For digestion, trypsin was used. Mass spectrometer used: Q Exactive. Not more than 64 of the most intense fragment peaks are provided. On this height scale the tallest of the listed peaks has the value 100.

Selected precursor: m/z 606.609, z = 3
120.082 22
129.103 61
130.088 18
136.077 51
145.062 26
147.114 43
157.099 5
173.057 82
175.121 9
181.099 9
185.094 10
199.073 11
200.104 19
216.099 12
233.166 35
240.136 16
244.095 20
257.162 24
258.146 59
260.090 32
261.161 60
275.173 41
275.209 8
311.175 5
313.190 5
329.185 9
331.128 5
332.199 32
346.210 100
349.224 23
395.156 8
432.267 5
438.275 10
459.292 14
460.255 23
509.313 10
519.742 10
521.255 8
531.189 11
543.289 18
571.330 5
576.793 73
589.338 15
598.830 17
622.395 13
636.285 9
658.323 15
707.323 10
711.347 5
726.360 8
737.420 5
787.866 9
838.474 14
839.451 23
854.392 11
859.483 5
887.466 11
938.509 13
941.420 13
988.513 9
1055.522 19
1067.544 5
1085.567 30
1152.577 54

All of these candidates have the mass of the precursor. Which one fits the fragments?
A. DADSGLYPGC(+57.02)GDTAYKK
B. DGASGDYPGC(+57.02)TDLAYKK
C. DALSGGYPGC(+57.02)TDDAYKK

DGASGDYPGC(+57.02)TDLAYKK, option B. b and y ions matched in the spectrum: 4 for A, 15 for B and 4 for C.

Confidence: very strong
Fragment annotation:
147.11 y1
275.21 y2
438.28 y3
509.31 y4
622.40 y5
737.42 y6
838.47 y7
1055.52 y9
1152.58 y10
576.79 y10^2
658.32 y11^2
787.87 y14^2
173.06 b2
244.10 b3
331.13 b4
129.10 y1-H2O
130.09 y1-NH3
707.32 y12-NH3^2
145.06 a2
216.10 a3
260.09 int(SGD)
531.19 int(PGC(+57.02)TD)
136.08 Imm-Y